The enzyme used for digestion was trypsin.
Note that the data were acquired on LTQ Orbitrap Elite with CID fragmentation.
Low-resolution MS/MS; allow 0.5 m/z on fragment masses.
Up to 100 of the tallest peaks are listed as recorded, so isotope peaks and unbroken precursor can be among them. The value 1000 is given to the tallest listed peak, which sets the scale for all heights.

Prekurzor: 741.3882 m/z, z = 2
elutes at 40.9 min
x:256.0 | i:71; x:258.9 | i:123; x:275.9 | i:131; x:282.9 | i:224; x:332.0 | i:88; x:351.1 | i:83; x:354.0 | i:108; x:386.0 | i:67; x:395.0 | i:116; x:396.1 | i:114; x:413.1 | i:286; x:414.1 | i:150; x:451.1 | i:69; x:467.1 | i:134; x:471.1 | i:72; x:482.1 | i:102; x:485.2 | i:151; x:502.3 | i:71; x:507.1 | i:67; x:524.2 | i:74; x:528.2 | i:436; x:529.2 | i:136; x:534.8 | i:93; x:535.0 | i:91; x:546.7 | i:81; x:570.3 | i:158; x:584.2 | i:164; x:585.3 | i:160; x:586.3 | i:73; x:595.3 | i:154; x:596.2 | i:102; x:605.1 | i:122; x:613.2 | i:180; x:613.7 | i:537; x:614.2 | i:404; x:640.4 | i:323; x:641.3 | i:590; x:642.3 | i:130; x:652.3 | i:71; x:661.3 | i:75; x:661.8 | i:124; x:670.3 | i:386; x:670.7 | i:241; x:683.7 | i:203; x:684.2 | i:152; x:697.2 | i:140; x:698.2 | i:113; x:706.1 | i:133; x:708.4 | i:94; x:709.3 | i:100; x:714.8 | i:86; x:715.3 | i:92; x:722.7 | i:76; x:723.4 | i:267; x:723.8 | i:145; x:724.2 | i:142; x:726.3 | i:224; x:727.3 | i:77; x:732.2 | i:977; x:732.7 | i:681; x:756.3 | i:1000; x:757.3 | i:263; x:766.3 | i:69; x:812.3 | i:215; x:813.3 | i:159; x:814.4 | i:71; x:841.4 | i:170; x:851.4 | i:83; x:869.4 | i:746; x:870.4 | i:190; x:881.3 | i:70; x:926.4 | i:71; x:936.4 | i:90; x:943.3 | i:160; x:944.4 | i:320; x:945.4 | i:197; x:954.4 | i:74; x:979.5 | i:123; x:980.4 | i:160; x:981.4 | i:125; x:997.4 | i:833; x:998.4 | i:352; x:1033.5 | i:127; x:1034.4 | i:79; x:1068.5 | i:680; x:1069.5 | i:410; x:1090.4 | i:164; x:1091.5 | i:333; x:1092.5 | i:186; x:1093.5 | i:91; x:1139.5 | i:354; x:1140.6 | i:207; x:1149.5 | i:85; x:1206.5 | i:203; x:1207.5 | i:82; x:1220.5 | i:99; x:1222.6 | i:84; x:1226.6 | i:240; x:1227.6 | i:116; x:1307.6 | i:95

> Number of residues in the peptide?
Length: 14 residues.

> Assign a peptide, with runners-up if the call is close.
1) AALSAAQIDLDHTR (0.99)

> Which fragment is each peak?
y3 at 413.1 | y4 at 528.2 | y5 at 641.3 | y6 at 756.3 | y7 at 869.4 | y8 at 997.4 | y9 at 1068.5 | y9++ at 534.8 | y10 at 1139.5 | y10++ at 570.3 | y11 at 1226.6 | y11++ at 613.7 | y12++ at 670.3 | b3 at 256.0 | b6 at 485.2 | b7 at 613.2 | b8 at 726.3 | b9 at 841.4 | b10 at 954.4 | b12 at 1206.5 | b13 at 1307.6 | y7-H2O at 851.4 | y8-H2O at 979.5 | y8-NH3 at 980.4 | y12-H2O++ at 661.3 | b6-H2O at 467.1 | b7-H2O at 595.3 | b8-H2O at 708.4 | b10-H2O at 936.4 | parent-H2O++ at 732.2 | y4 isotope at 529.2 | y5 isotope at 642.3 | b8 isotope at 727.3 | y6 isotope at 757.3 | y7 isotope at 870.4 | y8-NH3 isotope at 981.4 | y8 isotope at 998.4 | y10 isotope at 1140.6 | b12 isotope at 1207.5 | y11 isotope at 1227.6

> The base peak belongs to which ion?
The annotation at m/z 756.3 is y6, which stands for the last 6 residues (DLDHTR), charge 1+.

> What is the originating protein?
Membrane fusion protein (Multidrug efflux system) (GGE16_005100, A0AAE2SZ45, Rhizobium leguminosarum), residues 164 to 177 (not unique: other genes encoding it, 9).